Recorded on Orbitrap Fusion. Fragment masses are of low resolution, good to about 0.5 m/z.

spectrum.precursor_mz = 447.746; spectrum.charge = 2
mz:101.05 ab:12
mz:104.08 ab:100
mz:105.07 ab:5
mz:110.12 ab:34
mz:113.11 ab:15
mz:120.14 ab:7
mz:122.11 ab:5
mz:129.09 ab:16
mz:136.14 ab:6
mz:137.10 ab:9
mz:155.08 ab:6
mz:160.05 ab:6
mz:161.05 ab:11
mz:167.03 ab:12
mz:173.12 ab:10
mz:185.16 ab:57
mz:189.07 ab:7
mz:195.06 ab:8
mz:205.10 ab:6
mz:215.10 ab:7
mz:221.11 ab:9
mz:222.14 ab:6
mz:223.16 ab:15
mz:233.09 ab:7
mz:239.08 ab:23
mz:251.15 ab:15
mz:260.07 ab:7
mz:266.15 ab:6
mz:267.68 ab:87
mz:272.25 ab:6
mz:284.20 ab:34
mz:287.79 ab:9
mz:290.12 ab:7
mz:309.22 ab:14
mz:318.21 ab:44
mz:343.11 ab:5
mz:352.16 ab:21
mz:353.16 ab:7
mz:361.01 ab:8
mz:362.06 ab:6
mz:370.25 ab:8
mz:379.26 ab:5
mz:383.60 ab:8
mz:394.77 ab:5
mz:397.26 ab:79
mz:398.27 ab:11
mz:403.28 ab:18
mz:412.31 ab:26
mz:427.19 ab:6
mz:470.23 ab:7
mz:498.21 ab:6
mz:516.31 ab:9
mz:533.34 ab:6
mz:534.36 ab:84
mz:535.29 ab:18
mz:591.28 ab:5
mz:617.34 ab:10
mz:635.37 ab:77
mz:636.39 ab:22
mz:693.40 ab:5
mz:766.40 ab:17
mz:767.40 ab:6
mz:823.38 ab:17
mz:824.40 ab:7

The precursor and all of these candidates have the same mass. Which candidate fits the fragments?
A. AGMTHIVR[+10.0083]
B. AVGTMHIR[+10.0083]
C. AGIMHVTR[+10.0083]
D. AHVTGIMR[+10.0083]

A (AGMTHIVR[+10.0083]).

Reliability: 0.99
Assignments: {"imm M": 104.08, "y4^2": 267.68, "y4": 534.36, "y3": 397.26, "y5": 635.37, "y1": 185.16, "y5^2": 318.21, "imm H": 110.12, "y2": 284.20, "y7^2": 412.31, "y5 13C": 636.39, "y4 13C": 535.29, "y7": 823.38, "y6": 766.40, "b2": 129.09, "y5-H2O^2": 309.22, "a2": 101.05, "y1-H2O": 167.03, "y3 13C": 398.27, "y5-H2O": 617.34, "y4-H2O": 516.31, "b4": 361.01, "a5": 470.23, "b3": 260.07, "y7 13C": 824.40, "b5": 498.21, "y2-H2O": 266.15, "y6 13C": 767.40, "y3-H2O": 379.26, "b4-H2O": 343.11}